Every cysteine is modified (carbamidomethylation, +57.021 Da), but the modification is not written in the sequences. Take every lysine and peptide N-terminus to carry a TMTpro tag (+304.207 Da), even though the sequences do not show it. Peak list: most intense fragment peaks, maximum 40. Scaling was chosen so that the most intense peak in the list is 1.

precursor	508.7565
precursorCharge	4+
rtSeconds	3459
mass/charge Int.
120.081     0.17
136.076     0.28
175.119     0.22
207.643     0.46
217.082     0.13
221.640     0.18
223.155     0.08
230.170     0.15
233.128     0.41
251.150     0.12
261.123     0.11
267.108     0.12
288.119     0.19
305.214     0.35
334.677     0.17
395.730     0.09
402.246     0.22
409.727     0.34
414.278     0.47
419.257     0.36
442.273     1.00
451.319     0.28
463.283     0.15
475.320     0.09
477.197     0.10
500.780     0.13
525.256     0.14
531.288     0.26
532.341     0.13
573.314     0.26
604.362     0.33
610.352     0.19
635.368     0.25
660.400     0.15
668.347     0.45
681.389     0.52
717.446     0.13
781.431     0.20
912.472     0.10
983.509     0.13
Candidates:
1) HMPYTDAMIHEVQR (99%)
PTMs: only the fixed ones
Elemental formula: C82[13C]7H139N23[15N]2O25S2
Mass error: -1.1 ppm
Observed mass: 2030.997 Da
Stretches of unproven order: P3-D6, V12-Q13
Fragment matches:
| m/z | ion |
|---|---|
| 442.273 | b1 |
| 414.278 | a1 |
| 668.347 | y5 |
| 233.128 | internal-PY-CO |
| 305.214 | tag ion |
| 136.076 | imm(Y) |
| 531.288 | y4 |
| 573.314 | b2 |
| 175.119 | y1 |
| 402.246 | y3 |
| 781.431 | y6 |
| 288.119 | internal-TDA |
| 221.640 | b1++ |
| 334.677 | y5++ |
| 525.256 | b6++ |
| 217.082 | internal-TD |
| 983.509 | y8 |
| 251.150 | internal-IH |
| 267.108 | internal-HE |
| 261.123 | internal-PY |
| 477.197 | internal-PYTD |
| 912.472 | y7 |
| 223.155 | internal-IH-CO |

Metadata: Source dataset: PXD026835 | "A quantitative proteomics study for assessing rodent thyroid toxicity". Sample origin: Rattus norvegicus. Experimental condition: strain: Wistar (RjHan:WI), male; material: liver; fraction: 2. Protease: trypsin. The instrument in this experiment was Q Exactive HF; ions were fragmented by HCD.